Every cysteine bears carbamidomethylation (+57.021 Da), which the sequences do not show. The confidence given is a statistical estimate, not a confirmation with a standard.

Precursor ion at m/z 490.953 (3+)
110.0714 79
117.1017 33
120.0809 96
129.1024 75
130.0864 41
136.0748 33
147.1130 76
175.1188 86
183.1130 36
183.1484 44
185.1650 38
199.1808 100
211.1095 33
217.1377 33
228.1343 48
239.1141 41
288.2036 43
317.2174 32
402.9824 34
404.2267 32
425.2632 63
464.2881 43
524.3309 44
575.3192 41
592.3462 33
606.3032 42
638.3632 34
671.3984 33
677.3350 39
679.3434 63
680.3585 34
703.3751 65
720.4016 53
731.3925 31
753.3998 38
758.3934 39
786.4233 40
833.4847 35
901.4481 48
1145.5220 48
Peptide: GKTHTLLQQFGLK
Posterior probability: 0.99
Could also be: none
Molecular formula: C67H111N19O18 | Matched intensity: 37% | Bond coverage: 6 of 12 | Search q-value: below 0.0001 | Taxon: Bos taurus | Order not shown by the fragments: G1-L6, G11-L12
Ion assignments:
147.1130 → y(1)
317.2174 → y(3)
464.2881 → y(4)
592.3462 → y(5)
720.4016 → y(6)
833.4847 → y(7)
638.3632 → b(6)
129.1024 → y(1)-18
130.0864 → y(1)-17
575.3192 → y(5)-17
703.3751 → y(6)-17
110.0714 → H immonium
120.0809 → F immonium

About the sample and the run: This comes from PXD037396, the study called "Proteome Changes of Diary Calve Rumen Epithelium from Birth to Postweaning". Biological source: Bos taurus. Recorded for this sample: strain: Holstein; material: rumen epithelium. Protease: trypsin. For these measurements the instrument was Q Exactive HF and fragmentation was done by HCD.